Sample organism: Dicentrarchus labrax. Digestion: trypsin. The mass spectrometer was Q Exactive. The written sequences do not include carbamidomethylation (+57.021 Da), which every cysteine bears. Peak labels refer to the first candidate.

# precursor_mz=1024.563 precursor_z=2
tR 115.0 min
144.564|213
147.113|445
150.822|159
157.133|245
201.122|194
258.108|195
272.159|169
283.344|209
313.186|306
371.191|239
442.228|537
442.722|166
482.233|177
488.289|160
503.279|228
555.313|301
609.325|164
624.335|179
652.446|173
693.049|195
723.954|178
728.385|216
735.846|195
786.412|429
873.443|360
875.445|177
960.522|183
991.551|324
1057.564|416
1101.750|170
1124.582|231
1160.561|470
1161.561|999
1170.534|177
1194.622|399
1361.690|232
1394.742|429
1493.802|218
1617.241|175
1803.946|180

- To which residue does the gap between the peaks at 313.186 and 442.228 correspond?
  A gap of 129.042 fits glutamate (E), residue mass 129.043.

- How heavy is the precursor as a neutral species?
  The m/z less the proton mass (1.00728), all multiplied by 2, is 2047.111 Da.

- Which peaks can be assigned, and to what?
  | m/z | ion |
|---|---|
| 147.113 | y1 +K |
| 503.279 | y5 |
| 786.412 | y7 +PW |
| 873.443 | y8 +S |
| 1057.564 | y10 +AI |
| 1194.622 | y11 +H |
| 1394.742 | y13 +SL |
| 1493.802 | y14 +V |
| 313.186 | b3 +ALQ |
| 442.228 | b4 +E |
| 555.313 | b5 +L |
| 991.551 | b9 |
| 157.133 | a2 |
| 201.122 | SL internal |
| 258.108 | QE internal |
| 272.159 | AIS internal |
| 371.191 | LQE internal |

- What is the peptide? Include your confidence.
  #1 ALQELVSLHAISPWGAEVK [99%]

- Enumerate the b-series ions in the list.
  b3, b4, b5 and b9.

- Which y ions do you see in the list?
  y1, y5, y7, y8, y10, y11, y13 and y14.

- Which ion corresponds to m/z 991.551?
  At m/z 991.551 the ion is b9, which denotes the first 9 residues (ALQELVSLH), charge 1+.